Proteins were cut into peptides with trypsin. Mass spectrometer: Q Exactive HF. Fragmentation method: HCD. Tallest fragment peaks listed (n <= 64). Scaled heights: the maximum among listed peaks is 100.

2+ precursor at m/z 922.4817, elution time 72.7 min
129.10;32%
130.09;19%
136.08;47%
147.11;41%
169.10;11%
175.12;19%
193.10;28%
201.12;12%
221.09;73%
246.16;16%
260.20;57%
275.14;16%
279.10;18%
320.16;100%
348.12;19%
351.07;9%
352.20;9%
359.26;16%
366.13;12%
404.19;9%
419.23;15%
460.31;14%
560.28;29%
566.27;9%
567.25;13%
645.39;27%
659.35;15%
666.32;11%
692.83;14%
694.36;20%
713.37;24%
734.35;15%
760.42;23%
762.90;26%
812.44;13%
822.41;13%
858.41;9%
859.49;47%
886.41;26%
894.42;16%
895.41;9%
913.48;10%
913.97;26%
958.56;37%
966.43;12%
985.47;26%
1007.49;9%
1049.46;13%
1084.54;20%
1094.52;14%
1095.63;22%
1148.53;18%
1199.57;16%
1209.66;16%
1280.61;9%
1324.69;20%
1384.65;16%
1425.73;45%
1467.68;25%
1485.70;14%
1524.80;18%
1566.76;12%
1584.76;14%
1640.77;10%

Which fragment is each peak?
y(1) 147.11; y(2) 260.20; y(3) 359.26; y(4) 460.31; y(6) 645.39; y(7) 760.42; y(8) 859.49; y(9) 958.56; y(10) 1095.63; y(11) 1209.66; y(12) 1324.69; y(13) 1425.73; y(13)^2 713.37; y(14) 1524.80; y(14)^2 762.90; y(15)^2 812.44; b(2) 221.09; b(3) 320.16; b(4) 419.23; b(8) 886.41; b(9) 985.47; b(10) 1084.54; b(11) 1199.57; b(13) 1384.65; b(13)^2 692.83; b(14) 1485.70; b(15) 1584.76; y(1)-18 129.10; y(1)-17 130.09; b(14)-18 1467.68; b(14)-18^2 734.35; b(15)-18 1566.76; a(2) 193.10; a(8) 858.41; parent-18^2 913.48; parent-17^2 913.97; internal VT 201.12; imm. Y 136.08

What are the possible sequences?
GYVVTN(+0.98)NHVVDNATVIK
Estimated probability: 0.95

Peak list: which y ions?
y1, y2, y3, y4, y6, y7, y8, y9, y10, y11, y12, y13, y14 and y15.

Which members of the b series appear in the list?
b2, b3, b4, b8, b9, b10, b11, b13, b14 and b15.

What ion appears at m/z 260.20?
The ion y(2) accounts for m/z 260.20: the last 2 residues (IK), charge 1+.

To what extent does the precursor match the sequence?
m/z calculated: 922.4811. Resulting error: +0.7 ppm.